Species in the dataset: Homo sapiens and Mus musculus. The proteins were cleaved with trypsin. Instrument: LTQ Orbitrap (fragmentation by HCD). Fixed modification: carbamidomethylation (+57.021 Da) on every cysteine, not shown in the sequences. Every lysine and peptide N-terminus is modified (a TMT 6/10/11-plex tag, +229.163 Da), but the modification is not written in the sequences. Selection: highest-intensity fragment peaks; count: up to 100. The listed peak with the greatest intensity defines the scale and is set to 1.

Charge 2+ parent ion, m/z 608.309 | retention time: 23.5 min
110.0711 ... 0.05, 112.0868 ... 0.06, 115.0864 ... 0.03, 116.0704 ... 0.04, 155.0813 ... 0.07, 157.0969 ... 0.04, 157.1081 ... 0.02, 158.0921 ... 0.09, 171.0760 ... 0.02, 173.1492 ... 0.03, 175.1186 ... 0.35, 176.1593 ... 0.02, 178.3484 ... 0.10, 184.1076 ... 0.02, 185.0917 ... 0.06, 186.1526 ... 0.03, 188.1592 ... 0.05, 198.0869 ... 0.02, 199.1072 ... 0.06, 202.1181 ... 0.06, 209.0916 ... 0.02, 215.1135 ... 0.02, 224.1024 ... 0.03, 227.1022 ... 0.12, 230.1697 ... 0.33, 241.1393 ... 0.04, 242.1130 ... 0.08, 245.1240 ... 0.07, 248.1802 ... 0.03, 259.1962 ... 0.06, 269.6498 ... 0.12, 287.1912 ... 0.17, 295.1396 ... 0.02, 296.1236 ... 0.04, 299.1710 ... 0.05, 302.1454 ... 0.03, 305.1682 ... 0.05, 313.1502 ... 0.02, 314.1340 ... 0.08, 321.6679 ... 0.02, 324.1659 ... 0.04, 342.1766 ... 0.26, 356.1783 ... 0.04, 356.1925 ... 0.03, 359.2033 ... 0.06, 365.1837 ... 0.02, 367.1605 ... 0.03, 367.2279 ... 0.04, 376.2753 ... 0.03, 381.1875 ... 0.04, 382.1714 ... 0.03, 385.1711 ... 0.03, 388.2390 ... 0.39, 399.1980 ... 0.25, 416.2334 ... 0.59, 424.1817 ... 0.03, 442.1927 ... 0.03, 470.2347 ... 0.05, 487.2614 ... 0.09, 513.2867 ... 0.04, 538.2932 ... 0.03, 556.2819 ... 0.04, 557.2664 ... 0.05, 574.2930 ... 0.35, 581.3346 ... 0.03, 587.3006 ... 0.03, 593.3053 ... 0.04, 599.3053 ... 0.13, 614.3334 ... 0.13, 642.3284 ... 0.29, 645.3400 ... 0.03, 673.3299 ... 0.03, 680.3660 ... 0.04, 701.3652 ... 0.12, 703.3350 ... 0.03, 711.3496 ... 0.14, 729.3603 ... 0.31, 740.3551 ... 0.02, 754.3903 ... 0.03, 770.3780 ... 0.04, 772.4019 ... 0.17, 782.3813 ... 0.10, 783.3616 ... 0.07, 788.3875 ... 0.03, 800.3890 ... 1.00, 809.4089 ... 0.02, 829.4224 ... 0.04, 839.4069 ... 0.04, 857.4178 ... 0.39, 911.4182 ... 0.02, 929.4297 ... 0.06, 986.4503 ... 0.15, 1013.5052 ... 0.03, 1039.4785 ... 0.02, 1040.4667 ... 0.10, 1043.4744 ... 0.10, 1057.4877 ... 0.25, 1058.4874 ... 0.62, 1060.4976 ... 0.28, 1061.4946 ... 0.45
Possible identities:
- GEPESAGPSR	confident, 99%
PTMs: only the fixed ones | Formula: C47[13C]4H83N14[15N]O19 | Explained intensity: 55% | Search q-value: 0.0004 | Species: Homo sapiens | Neutral mass: 1214.603 Da
Annotated peaks:
m/z 112.0868: imm. R-NH3
m/z 155.0813: internal GP
m/z 157.0969: internal PS-CO
m/z 157.1081: y1-H2O
m/z 158.0921: y1-NH3
m/z 175.1186: y1
m/z 185.0917: internal PS
m/z 199.1072: internal EP-CO
m/z 209.0916: internal EP-H2O
m/z 224.1024: internal GPS-H2O
m/z 227.1022: internal EP
m/z 230.1697: tag ion
m/z 242.1130: internal GPS
m/z 245.1240: y2-NH3
m/z 259.1962: a1
m/z 287.1912: b1
m/z 296.1236: internal PES-H2O
m/z 313.1502: internal SAGP
m/z 314.1340: internal PES
m/z 342.1766: y3-NH3
m/z 359.2033: y3
m/z 385.1711: internal PESA
m/z 388.2390: a2
m/z 399.1980: y4-NH3
m/z 416.2334: b2
m/z 442.1927: internal PESAG
m/z 470.2347: y5-NH3
m/z 487.2614: y5
m/z 513.2867: b3
m/z 556.2819: y6-H2O
m/z 557.2664: y6-NH3
m/z 574.2930: y6
m/z 599.3053: precursor-H2O++
m/z 614.3334: a4
m/z 642.3284: b4
m/z 701.3652: a5
m/z 703.3350: y7
m/z 711.3496: b5-H2O
m/z 729.3603: b5
m/z 782.3813: b6-H2O
m/z 783.3616: y8-NH3
m/z 829.4224: a7
m/z 839.4069: b7-H2O
m/z 857.4178: b7
m/z 911.4182: y9-H2O
m/z 929.4297: y9